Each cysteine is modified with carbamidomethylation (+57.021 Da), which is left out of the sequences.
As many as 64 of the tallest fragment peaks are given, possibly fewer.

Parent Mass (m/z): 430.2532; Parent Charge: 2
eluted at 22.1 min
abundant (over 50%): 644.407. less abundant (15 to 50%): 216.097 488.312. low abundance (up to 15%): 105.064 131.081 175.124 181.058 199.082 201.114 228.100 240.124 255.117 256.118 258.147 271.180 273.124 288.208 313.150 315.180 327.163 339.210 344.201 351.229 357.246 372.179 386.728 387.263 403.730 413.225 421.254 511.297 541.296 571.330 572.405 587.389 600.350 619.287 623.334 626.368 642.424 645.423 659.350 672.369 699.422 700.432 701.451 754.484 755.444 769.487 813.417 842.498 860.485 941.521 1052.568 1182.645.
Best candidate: SQGVTVLR
Confidence in the match: confident
Other candidates: -
Molecular formula: C36H66N12O12 | Calculated mass: 858.4923 Da | Share of listed intensity explained: 59% | Backbone bonds with an ion: 4 of 7 | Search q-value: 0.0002 | Order not fixed by the main ion series: S1-Q2, T5-V6, L7-R8
Interpreted peaks: 216.097 (b2), 258.147 (internal GVT), 271.180 (y2-NH3), 273.124 (b3), 288.208 (y2), 421.254 (parent-H2O²⁺), 488.312 (y4), 587.389 (y5), 644.407 (y6), 755.444 (y7-NH3)

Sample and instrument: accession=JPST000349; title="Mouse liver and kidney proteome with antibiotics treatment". Organism of origin: Mus musculus. Liver and kidney membrane fractions (crude and plasma membrane), digested and analysed on a TripleTOF 5600 in information-dependent acquisition mode. The digestion used trypsin. Tandem mass spectra were obtained on TripleTOF 5600.